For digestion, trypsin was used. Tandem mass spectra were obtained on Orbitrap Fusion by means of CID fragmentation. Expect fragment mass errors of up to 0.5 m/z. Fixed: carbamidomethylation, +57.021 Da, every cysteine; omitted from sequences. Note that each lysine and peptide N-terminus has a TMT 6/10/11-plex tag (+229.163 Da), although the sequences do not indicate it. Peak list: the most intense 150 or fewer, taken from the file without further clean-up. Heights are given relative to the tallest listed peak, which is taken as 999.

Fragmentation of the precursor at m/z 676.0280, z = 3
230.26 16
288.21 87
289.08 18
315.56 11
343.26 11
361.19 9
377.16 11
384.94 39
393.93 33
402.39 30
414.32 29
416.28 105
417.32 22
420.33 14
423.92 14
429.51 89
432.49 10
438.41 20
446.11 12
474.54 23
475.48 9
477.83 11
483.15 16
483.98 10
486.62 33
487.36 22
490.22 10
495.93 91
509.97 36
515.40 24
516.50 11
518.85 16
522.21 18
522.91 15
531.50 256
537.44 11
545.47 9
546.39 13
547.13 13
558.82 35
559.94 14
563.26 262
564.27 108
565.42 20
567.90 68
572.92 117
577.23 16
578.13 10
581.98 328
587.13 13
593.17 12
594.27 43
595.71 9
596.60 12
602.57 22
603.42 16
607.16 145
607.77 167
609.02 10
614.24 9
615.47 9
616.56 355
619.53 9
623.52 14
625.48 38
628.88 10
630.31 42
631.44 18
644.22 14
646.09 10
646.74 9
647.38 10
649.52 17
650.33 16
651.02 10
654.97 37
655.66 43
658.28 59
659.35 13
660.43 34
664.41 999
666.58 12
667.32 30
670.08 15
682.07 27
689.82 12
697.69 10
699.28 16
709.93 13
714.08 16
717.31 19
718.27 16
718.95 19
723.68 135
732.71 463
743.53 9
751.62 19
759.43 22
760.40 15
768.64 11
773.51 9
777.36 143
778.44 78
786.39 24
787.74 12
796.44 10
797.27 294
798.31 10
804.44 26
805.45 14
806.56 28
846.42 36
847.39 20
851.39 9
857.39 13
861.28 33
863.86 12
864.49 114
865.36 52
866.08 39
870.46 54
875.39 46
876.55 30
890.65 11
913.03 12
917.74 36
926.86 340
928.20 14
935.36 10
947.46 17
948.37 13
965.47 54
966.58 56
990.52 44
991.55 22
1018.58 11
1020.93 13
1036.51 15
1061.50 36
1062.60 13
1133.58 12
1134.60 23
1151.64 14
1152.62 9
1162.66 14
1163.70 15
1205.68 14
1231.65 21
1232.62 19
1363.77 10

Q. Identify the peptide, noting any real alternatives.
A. ATLDSSADATSLTFQIR
Certainty: firm, 99%

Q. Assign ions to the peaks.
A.
| m/z | ion |
|---|---|
| 288.21 | y2 |
| 402.39 | b2 |
| 416.28 | y3 |
| 417.32 | y3 iso1 |
| 487.36 | a3 |
| 495.93 | b8++ |
| 515.40 | b3 |
| 516.50 | b3 iso1 |
| 531.50 | b9++ |
| 563.26 | y4 |
| 564.27 | y4 iso1 |
| 572.92 | b10-H2O++ |
| 581.98 | b10++ |
| 616.56 | b11-H2O++ |
| 625.48 | b11++ |
| 630.31 | b4 |
| 631.44 | b4 iso1 |
| 664.41 | y5 |
| 682.07 | b12++ |
| 723.68 | b13-H2O++ |
| 732.71 | b13++ |
| 759.43 | y6-H2O |
| 777.36 | y6 |
| 778.44 | y6 iso1 |
| 786.39 | b6-H2O |
| 797.27 | b14-H2O++ or b14-NH3++ |
| 804.44 | b6 |
| 805.45 | b6 iso1 |
| 846.42 | y7-H2O |
| 847.39 | y7-H2O iso1 |
| 864.49 | y7 |
| 865.36 | y7 iso1 |
| 875.39 | b7 |
| 876.55 | b7 iso1 |
| 926.86 | b16++ |
| 965.47 | y8 |
| 990.52 | b8 |
| 991.55 | b8 iso1 |
| 1061.50 | b9 |
| 1062.60 | b9 iso1 |
| 1231.65 | b11-H2O |
| 1232.62 | b11-H2O iso1 |

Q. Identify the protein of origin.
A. Tenascin (PAPYR_951, A0ABQ8UT77), residues 675 to 691.

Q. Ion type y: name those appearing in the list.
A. y2, y3, y4, y5, y6, y7 and y8.

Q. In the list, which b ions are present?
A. b2, b3, b4, b6, b7, b8, b9, b10, b11, b12, b13 and b16.